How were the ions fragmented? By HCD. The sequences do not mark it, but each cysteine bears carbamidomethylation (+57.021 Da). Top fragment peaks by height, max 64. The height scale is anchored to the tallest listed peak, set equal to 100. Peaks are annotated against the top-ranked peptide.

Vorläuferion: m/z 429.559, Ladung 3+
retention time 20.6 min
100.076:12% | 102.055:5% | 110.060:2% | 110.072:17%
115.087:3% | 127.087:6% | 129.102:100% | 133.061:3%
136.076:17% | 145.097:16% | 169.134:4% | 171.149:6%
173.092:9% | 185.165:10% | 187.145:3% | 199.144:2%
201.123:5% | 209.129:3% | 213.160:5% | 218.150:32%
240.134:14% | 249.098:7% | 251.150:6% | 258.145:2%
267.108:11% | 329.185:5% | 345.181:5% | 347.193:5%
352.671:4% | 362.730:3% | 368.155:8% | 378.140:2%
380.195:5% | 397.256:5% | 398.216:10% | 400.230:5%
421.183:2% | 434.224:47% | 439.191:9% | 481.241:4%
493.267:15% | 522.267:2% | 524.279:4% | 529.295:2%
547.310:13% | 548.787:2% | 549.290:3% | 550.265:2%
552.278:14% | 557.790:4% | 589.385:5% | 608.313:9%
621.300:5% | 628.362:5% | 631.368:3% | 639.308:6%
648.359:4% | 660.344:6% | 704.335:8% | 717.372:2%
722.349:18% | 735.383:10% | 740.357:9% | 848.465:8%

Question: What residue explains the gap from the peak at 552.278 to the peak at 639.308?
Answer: The match is serine (S): gap 87.030, residue mass 87.032.

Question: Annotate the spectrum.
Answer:
* 102.06 = immonium E
* 110.07 = immonium H
* 145.10 = a2
* 173.09 = b2
* 201.12 = y2-NH3
* 218.15 = y2
* 240.13 = internal-EK-H2O
* 249.10 = internal-EH-H2O
* 251.15 = internal-HL
* 258.15 = internal-EK
* 267.11 = internal-EH
* 329.19 = y3-H2O
* 347.19 = y3
* 368.16 = internal-TEH
* 380.20 = internal-EHL
* 421.18 = b4-H2O
* 434.22 = y4
* 439.19 = b4
* 481.24 = internal-TEHL
* 493.27 = y9++
* 524.28 = a5
* 529.30 = y5-H2O
* 547.31 = y5
* 548.79 = y10-H2O++
* 549.29 = y10-H2O++ 13C
* 552.28 = b5
* 557.79 = y10++
* 608.31 = y11++
* 621.30 = b6-H2O
* 639.31 = b6
* 648.36 = y6
* 717.37 = y7-H2O
* 722.35 = b7-H2O
* 735.38 = y7
* 740.36 = b7
* 848.47 = y8

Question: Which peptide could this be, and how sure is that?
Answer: ATEHLSTLSEKA, 0.99

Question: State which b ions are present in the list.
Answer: b2, b4, b5, b6 and b7.